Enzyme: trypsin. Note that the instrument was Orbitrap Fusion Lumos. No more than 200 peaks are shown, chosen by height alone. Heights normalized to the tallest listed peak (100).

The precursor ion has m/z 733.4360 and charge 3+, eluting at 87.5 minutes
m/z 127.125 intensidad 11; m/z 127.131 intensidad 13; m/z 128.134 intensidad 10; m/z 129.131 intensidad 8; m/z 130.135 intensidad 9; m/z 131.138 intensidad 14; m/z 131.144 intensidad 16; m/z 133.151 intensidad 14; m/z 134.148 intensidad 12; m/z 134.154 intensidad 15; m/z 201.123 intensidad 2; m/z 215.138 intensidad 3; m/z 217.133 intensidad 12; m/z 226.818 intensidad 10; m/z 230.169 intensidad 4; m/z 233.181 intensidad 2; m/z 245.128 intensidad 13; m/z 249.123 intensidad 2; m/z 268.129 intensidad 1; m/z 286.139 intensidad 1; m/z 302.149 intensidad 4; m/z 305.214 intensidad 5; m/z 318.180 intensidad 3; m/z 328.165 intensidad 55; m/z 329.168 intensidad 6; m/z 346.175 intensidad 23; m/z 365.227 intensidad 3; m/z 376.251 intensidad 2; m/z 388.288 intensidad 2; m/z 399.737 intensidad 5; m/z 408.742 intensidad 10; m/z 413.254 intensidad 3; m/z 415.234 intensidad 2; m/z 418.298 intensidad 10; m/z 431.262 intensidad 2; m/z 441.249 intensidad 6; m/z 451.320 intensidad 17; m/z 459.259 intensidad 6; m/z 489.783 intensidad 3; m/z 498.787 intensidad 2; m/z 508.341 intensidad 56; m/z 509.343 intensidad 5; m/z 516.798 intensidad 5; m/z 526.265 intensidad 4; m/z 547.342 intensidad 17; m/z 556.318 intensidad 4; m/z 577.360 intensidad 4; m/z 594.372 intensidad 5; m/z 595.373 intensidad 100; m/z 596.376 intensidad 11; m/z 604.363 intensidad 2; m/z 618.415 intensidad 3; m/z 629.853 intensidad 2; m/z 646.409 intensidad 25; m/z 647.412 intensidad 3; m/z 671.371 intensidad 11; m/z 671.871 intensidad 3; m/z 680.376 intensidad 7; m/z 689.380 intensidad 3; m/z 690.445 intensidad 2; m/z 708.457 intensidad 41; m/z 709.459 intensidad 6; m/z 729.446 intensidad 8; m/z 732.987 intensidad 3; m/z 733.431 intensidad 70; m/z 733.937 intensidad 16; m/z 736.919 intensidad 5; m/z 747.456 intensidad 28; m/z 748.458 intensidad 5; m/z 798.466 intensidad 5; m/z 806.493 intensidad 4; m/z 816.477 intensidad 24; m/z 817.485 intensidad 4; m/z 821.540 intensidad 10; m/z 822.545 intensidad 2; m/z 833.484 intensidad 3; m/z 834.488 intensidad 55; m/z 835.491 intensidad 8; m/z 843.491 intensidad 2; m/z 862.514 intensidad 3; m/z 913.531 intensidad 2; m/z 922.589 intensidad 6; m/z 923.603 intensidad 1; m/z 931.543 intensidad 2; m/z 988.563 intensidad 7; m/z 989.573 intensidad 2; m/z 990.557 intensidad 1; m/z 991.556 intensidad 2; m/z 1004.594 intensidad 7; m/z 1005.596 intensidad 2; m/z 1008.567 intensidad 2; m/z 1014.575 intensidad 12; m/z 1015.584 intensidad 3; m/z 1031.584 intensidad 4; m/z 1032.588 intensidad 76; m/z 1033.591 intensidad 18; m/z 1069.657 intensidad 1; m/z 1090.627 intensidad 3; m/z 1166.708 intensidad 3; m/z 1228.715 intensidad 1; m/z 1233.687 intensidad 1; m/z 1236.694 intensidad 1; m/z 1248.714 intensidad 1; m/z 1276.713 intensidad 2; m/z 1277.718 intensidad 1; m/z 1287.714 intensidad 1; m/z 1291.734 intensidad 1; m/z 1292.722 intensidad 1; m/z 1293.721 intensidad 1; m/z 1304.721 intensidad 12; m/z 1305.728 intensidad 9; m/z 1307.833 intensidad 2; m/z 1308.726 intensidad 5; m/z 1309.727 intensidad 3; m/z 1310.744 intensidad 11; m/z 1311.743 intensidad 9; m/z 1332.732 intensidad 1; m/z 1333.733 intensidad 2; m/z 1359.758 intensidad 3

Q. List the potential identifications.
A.
  (+304.21)-LEVTSPTPFTLISGK(+304.21) - 0.99

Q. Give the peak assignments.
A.
451.32,y1 +K(+304.21)
508.34,y2 +G
595.37,y3 +S
708.46,y4 +I
821.54,y5 +L
922.59,y6 +T
1069.66,y7 +F
1166.71,y8 +P
418.30,b1 +(+304.21)-L
547.34,b2 +E
646.41,b3 +V
747.46,b4 +T
834.49,b5 +S
931.54,b6 +P
1032.59,b7 +T
1276.71,b9 +PF
577.36,y3-H2O
690.45,y4-H2O
729.45,b4-H2O
816.48,b5-H2O
913.53,b6-H2O
1014.58,b7-H2O
1359.76,b10-H2O
618.42,a3
806.49,a5
1004.59,a7
1248.71,a9
733.43,precursor+++
201.12,int. VT
215.14,int. TL
217.13,int. PF-CO
245.13,int. PF
249.12,int. FT
268.13,int. TSP-H2O
286.14,int. TSP
328.17,int. TPF-H2O
346.18,int. TPF
459.26,int. PFTL
305.21,tag ion
127.13,reporter ion
127.13,reporter ion
128.13,reporter ion
129.13,reporter ion
130.14,reporter ion
131.14,reporter ion
131.14,reporter ion
133.15,reporter ion
134.15,reporter ion
134.15,reporter ion
329.17,int. TPF-H2O iso1
509.34,y2 iso1
596.38,y3 iso1
647.41,b3 iso1
709.46,y4 iso1
748.46,b4 iso1
817.49,b5-H2O iso1
822.55,y5 iso1
835.49,b5 iso1
1005.60,a7 iso1
1015.58,b7-H2O iso1
1033.59,b7 iso1
1277.72,b9 iso1
Probable second peptide in the scan: (+304.21)-AVEIGSFLLGR, 2+, precursor 733.44. Ions: b3 604.36, y8 862.51, y9 991.56, b7 1008.57, y10 1090.63